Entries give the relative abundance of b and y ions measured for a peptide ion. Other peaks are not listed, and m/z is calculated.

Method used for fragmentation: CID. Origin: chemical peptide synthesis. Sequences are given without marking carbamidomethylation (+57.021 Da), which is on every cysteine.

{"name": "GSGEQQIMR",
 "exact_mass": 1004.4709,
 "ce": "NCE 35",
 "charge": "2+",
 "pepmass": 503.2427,
 "masses": [145.061, 175.119, 202.082, 274.155, 306.159, 331.125, 338.184, 402.705, 419.243, 431.216, 459.183, 474.732, 547.302, 587.242, 675.361, 700.326, 804.403, 831.367, 861.425],
 "heights": [1, 33, 1, 3, 100, 20, 15, 5, 60, 70, 17, 15, 66, 13, 93, 35, 10, 34, 27],
 "assignment": ["b2", "y1", "b3", "y4++", "y2", "b4", "y5++", "y6++", "y3", "y7++", "b5", "y8++", "y4", "b6", "y5", "b7", "y6", "b8", "y7"]}

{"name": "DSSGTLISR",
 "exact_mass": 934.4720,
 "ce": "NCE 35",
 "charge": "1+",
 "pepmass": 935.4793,
 "masses": [375.235, 448.167, 488.319, 561.251, 589.367, 646.388, 674.336, 733.420, 761.368, 820.452],
 "heights": [1, 1, 1, 2, 1, 2, 1, 2, 1, 100],
 "assignment": ["y3", "b5", "y4", "b6", "y5", "y6", "b7", "y7", "b8", "y8"]}

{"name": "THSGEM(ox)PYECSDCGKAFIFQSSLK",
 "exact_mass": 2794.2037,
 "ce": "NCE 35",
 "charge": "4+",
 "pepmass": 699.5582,
 "masses": [217.634, 239.114, 260.197, 281.663, 326.146, 330.126, 347.229, 355.198, 378.653, 383.167, 390.229, 409.236, 434.261, 460.184, 462.580, 485.274, 500.922, 512.210, 524.706, 562.320, 583.276, 584.840, 585.885, 604.721, 609.564, 613.351, 626.290, 648.237, 658.587, 659.245, 680.645, 693.366, 696.282, 705.750, 709.388, 712.996, 745.304, 750.879, 756.298, 762.008, 785.766, 794.395, 814.277, 822.472, 853.040, 874.411, 878.324, 883.707, 913.843, 919.361, 938.932, 969.540, 987.377, 1020.464, 1040.578, 1043.919, 1048.404, 1068.990, 1117.453, 1142.508, 1168.672, 1208.435, 1224.998, 1225.694, 1385.725, 1410.494],
 "heights": [1, 2, 2, 1, 3, 10, 1, 3, 4, 2, 7, 2, 7, 17, 2, 4, 1, 10, 22, 13, 14, 8, 9, 11, 11, 6, 12, 7, 12, 52, 5, 10, 1, 1, 28, 40, 6, 11, 5, 3, 6, 19, 14, 15, 6, 70, 6, 4, 17, 9, 100, 5, 37, 5, 2, 12, 5, 36, 2, 1, 1, 1, 1, 1, 1, 1],
 "assignment": ["y4++", "b2", "y2", "y5++", "b3", "b6++", "y3", "y6++", "b7++", "b4", "y10+++", "y11+++", "y4", "b8++", "y12+++", "y8++", "y13+++", "b5", "b9++", "y5", "y15+++", "y10++", "b15+++", "b10++", "b16+++", "y11++", "y16+++", "b11++", "b17+++", "b6", "y17+++", "y12++", "b18+++", "b12++", "y6", "y18+++", "b19+++", "y13++", "b7", "y19+++", "b13++", "y14++", "b14++", "y7", "y22+++", "y15++", "b15++", "b23+++", "b16++", "b8", "y16++", "y8", "b17++", "y17++", "y9", "b18++", "b9", "y18++", "b19++", "y19++", "y10", "b10", "b21++", "y11", "y12", "b12"]}

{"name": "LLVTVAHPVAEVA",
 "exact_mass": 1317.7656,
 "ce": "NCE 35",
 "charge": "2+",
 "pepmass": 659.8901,
 "masses": [189.123, 227.175, 318.166, 326.244, 389.203, 397.214, 416.258, 427.292, 488.271, 497.272, 501.311, 526.360, 565.832, 585.324, 597.397, 603.348, 615.366, 722.383, 734.456, 793.420, 831.509, 892.489, 930.577, 993.536, 1001.614, 1092.605, 1130.657, 1205.689, 1229.725],
 "heights": [1, 3, 2, 3, 4, 2, 1, 2, 4, 3, 4, 9, 40, 7, 10, 5, 100, 6, 5, 15, 5, 3, 10, 7, 7, 6, 41, 1, 1],
 "assignment": ["y2", "b2", "y3", "b3", "y4", "y8++", "b8++", "b4", "y5", "y10++", "b10++", "b5", "b11++", "y6", "b6", "y12++", "b12++", "y7", "b7", "y8", "b8", "y9", "b9", "y10", "b10", "y11", "b11", "y12", "b12"]}

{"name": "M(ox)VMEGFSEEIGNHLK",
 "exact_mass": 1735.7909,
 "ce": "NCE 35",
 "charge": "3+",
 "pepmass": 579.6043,
 "masses": [199.132, 247.111, 256.153, 260.197, 341.206, 378.152, 397.256, 470.248, 507.194, 511.299, 513.764, 568.320, 587.299, 615.809, 680.331, 681.404, 711.284, 739.308, 745.851, 795.385, 795.850, 798.316, 810.447, 927.359, 939.489, 1026.521, 1056.401, 1230.611],
 "heights": [1, 4, 1, 1, 2, 5, 5, 2, 3, 3, 6, 25, 1, 14, 21, 8, 3, 5, 100, 12, 12, 1, 3, 1, 1, 1, 3, 1],
 "assignment": ["y3++", "b2", "y4++", "y2", "y6++", "b3", "y3", "y8++", "b4", "y4", "y9++", "y5", "y10++", "y11++", "y12++", "y6", "b6", "b13++", "y13++", "y14++", "b14++", "b7", "y7", "b8", "y8", "y9", "b9", "y11"]}

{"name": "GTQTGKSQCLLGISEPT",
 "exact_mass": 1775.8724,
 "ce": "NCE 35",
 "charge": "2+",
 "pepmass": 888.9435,
 "masses": [287.135, 346.161, 388.183, 394.698, 433.193, 445.204, 531.256, 546.277, 573.299, 603.298, 616.309, 660.331, 666.845, 672.851, 695.356, 716.367, 716.383, 745.880, 780.888, 788.390, 809.909, 829.414, 829.467, 948.420, 989.497, 1061.504, 1117.556, 1174.589, 1204.588, 1231.610, 1332.683, 1344.694, 1389.704, 1431.726, 1490.752, 1560.769],
 "heights": [1, 4, 3, 1, 15, 3, 1, 5, 8, 32, 10, 5, 3, 35, 6, 29, 29, 8, 51, 23, 12, 29, 29, 8, 7, 29, 6, 89, 8, 15, 3, 100, 7, 19, 5, 91],
 "assignment": ["b3", "y3", "b4", "b8++", "y4", "b5", "b10++", "y5", "b6", "y6", "b12++", "b7", "y12++", "b13++", "y13++", "b14++", "y7", "y14++", "b15++", "b8", "y15++", "b16++", "y8", "b9", "y9", "b10", "y10", "b11", "y11", "b12", "y12", "b13", "y13", "b14", "y14", "b15"]}

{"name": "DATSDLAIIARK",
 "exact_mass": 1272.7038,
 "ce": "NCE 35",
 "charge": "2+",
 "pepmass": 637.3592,
 "masses": [187.071, 288.119, 303.214, 374.251, 375.151, 392.774, 450.287, 487.335, 490.178, 493.803, 544.327, 564.306, 579.846, 600.419, 603.262, 671.456, 674.299, 784.540, 787.383, 899.567, 900.467, 971.504, 986.599, 1087.647, 1127.605, 1158.684],
 "heights": [3, 11, 9, 25, 6, 4, 5, 80, 17, 22, 77, 3, 100, 69, 17, 89, 27, 65, 21, 30, 17, 2, 35, 10, 16, 1],
 "assignment": ["b2", "b3", "y2", "y3", "b4", "y7++", "y8++", "y4", "b5", "y9++", "y10++", "b11++", "y11++", "y5", "b6", "y6", "b7", "y7", "b8", "y8", "b9", "b10", "y9", "y10", "b11", "y11"]}

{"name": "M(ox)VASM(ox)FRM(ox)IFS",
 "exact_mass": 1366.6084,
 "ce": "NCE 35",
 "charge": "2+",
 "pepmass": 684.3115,
 "masses": [247.111, 253.118, 318.148, 366.202, 405.180, 428.196, 482.225, 501.714, 513.238, 552.216, 558.256, 561.260, 631.790, 669.339, 699.284, 816.407, 855.385, 963.443, 1002.421, 1050.475, 1115.505, 1121.512, 1220.580, 1262.573],
 "heights": [5, 7, 6, 2, 2, 3, 4, 28, 2, 6, 77, 9, 100, 5, 3, 8, 6, 2, 6, 15, 26, 15, 1, 1],
 "assignment": ["b2", "y2", "b3", "y3", "b4", "b7++", "y7++", "b8++", "y4", "b5", "b9++", "y9++", "b10++", "y5", "b6", "y6", "b7", "y7", "b8", "y8", "b9", "y9", "y10", "b10"]}

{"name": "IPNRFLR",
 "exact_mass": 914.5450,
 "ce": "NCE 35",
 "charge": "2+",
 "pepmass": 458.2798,
 "masses": [175.119, 211.144, 241.148, 288.203, 296.190, 314.682, 325.187, 353.211, 401.738, 435.271, 481.288, 591.373, 628.357, 705.415, 741.441, 802.468],
 "heights": [57, 6, 1, 19, 9, 4, 7, 42, 100, 45, 13, 12, 22, 12, 78, 20],
 "assignment": ["y1", "b2", "b4++", "y2", "y4++", "b5++", "b3", "y5++", "y6++", "y3", "b4", "y4", "b5", "y5", "b6", "y6"]}